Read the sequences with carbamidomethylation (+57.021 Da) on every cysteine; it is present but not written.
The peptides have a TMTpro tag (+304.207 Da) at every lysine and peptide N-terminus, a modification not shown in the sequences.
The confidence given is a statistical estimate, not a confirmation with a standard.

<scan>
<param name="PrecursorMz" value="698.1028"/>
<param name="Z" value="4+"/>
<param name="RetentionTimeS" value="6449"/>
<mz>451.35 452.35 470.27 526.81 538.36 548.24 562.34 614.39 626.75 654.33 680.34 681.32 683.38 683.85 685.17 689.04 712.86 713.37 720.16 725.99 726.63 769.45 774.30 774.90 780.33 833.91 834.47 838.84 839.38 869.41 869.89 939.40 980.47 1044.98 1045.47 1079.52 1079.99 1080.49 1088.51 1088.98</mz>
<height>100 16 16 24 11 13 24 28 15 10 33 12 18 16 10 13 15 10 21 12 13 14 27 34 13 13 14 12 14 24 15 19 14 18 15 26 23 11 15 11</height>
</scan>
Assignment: TAFDEAIAELDTLNEESYK with a sodium ion in place of a proton (+21.982 Da); the site is not settled, 40%
Peak assignments: y1 = 451.35 | y2 = 614.39 | y9(2+) = 712.86 | y10(2+) = 769.45 | y11(2+) = 833.91 | y12(2+) = 869.41 | b6 = 939.40 | b9(2+) = 626.75 | b15(2+) = 980.47 | b16(2+) = 1044.98 | b17(2+) = 1088.51 | b10(2+) or y3-H2O = 683.38 | y1 M+1 = 452.35

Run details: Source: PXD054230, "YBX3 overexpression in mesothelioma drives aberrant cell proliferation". Species: Homo sapiens. OOPS (AGPC phase partition) interfaces and inputs solubilised in RapiGest, reduced, alkylated, trypsin digested, TMTpro labelled, high-pH reverse-phase fractionated; nano-LC C18 on Orbitrap Eclipse, DDA with TMT MS2/MS3. The sample was digested using trypsin. Which fragmentation method? CID. Fragment masses are of low resolution, good to about 0.5 m/z.